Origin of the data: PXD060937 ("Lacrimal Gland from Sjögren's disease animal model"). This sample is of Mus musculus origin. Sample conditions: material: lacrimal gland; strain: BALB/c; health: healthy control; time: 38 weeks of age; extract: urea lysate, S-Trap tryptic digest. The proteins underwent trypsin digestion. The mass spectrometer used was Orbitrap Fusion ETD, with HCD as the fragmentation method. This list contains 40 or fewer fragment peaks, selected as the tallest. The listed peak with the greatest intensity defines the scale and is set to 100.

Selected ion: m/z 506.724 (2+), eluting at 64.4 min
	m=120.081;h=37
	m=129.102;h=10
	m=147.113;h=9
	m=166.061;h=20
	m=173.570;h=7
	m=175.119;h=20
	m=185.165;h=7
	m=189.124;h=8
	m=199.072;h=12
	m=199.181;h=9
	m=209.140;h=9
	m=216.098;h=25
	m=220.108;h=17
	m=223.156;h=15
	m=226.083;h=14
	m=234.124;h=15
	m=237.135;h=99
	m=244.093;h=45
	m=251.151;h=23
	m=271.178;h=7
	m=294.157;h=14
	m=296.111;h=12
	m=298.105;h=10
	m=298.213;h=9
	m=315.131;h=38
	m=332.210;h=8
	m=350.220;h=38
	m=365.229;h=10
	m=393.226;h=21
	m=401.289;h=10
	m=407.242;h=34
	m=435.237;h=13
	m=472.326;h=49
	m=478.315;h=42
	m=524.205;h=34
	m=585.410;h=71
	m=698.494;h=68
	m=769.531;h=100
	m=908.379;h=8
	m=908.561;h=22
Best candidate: NFNLPMC(mmts)K (probable, 90%)
Elemental formula: C43H69N11O11S3 | Theoretical neutral mass: 1011.4340 Da | Intensity explained: 12% | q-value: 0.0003 | From protein: Succinyl-CoA:3-ketoacid coenzyme A transferase 1, mitochondrial (Oxct1, Q9D0K2) | Stretches of unproven order: N1-L4, P5-M6
Matched peaks: 120.081 imm(F), 129.102 y1-H2O, 147.113 y1, 234.124 a2, 296.111 y2, 524.205 y4